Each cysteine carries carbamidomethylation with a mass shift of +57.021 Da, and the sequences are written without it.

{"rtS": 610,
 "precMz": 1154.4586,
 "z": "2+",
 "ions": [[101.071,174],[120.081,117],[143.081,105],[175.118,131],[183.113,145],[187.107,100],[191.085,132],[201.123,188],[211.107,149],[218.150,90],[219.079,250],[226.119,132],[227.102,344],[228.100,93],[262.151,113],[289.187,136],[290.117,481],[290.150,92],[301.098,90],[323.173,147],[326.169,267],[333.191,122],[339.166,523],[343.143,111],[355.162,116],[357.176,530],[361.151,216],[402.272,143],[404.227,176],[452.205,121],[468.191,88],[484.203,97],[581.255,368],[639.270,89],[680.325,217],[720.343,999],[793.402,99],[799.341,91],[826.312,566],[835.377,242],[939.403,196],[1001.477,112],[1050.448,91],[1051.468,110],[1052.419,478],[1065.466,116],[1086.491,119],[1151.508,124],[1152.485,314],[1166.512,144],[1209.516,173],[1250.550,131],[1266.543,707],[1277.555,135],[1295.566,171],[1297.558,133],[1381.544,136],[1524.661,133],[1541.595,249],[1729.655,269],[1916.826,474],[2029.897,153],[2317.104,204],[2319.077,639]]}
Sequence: SMAAFAGMCDGGSTEDGCVAASR (confidence 99%)
Molecular formula: C89H142N28O36S4; Calculated mass: 2306.9024 Da; Precursor mass error: +0.1 ppm; Bonds covered: 16 of 22; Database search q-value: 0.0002
Explained peaks:
175.118,y1
262.151,y2
333.191,y3
404.227,y4
720.343,y7
835.377,y8
1065.466,y10
1152.485,y11
1209.516,y12
1266.543,y13
1381.544,y14
1541.595,y15
1729.655,y17
219.079,b2
290.117,b3
361.151,b4
343.143,b4-H2O
191.085,a2
290.150,int AAF
120.081,imm F

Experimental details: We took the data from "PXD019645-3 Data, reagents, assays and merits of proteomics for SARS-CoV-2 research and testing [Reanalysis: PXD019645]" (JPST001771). Sample details: material: cells. Proteins were proteolysed with trypsin. The mass spectrometer was Orbitrap Fusion Lumos.